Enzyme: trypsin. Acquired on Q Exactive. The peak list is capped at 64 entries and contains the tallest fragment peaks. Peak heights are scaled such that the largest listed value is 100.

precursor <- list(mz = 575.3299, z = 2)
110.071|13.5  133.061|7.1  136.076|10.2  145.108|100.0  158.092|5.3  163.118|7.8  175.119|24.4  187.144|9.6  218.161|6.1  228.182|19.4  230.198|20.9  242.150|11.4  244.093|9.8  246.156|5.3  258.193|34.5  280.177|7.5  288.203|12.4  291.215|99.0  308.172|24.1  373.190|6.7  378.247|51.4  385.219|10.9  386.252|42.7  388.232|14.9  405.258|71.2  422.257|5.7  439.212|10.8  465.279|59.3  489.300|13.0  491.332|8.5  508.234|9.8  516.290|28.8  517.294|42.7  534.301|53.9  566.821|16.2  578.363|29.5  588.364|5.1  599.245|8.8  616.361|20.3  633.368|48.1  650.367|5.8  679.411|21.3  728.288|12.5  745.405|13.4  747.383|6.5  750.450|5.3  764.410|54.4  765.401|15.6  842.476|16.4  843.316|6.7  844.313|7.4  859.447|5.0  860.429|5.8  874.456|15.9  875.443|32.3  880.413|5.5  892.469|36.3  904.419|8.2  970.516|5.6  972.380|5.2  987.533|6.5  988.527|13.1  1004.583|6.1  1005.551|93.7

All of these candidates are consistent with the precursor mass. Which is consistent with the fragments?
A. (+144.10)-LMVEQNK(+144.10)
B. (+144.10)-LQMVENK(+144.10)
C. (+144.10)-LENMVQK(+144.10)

B; (+144.10)-LQMVENK(+144.10). The b and y ion matches total 6 for A, 12 for B and 4 for C.

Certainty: confident, 99%
Assigned peaks: 145.108 is cleaved tag | 291.215 is y1 | 405.258 is y2 | 764.410 is y5 | 534.301 is y3 | 633.368 is y4 | 386.252 is b2 | 517.294 is b3 | 892.469 is y6 | 258.193 is b1 | 875.443 is y6-NH3 | 516.290 is y3-H2O | 230.198 is a1 | 616.361 is b4 | 566.821 is parent-NH3²⁺ | 874.456 is y6-H2O | 388.232 is y2-NH3 | 745.405 is b5 | 489.300 is a3 | 244.093 is internal EN | 747.383 is y5-NH3 | 588.364 is a4 | 859.447 is b6